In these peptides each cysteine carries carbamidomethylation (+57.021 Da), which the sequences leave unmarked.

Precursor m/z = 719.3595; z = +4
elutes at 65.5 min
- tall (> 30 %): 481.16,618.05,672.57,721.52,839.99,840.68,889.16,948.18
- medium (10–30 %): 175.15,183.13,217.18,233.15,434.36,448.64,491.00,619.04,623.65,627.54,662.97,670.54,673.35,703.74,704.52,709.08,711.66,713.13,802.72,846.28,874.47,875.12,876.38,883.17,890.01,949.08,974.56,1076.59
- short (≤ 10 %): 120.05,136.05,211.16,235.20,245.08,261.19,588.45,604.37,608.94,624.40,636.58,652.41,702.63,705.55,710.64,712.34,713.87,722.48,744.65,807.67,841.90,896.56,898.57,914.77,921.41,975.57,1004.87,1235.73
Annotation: 175.15 = y1 +R | 604.37 = y6 | 588.45 = y12^2 | 672.57 = y14^2 +PA | 448.64 = y14^3 | 481.16 = y15^3 +P | 802.72 = y16^2 +Y | 846.28 = y17^2 +S | 874.47 = y18^2 +G | 948.18 = y19^2 +F | 1004.87 = y20^2 +L | 807.67 = y24^3 | 839.99 = y25^3 +P | 889.16 = y26^3 +F | 921.41 = y27^3 +P | 211.16 = b2 +LP | 434.36 = b8^2 | 491.00 = b9^2 +L | 636.58 = b12^2 +FGS | 245.08 = y2-NH3 | 183.13 = a2 | 120.05 = immonium F | 136.05 = immonium Y
Peptide matches:
1. LPFPSTSHLFGSYPPAGSPSSRPSSASR [0.99]
Molecular formula: C128H192N36O40
Matched intensity: 45%
Precursor neutral mass: 2873.409 Da
Residues the ladder does not order: S5-H8, P15-A16, G17-R22, P23-S27

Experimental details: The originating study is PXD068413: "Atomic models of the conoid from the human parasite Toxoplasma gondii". organism=Toxoplasma gondii. The proteins underwent trypsin digestion. Acquisition was done on Orbitrap Eclipse. The fragment scans are low resolution (about ±0.5 m/z).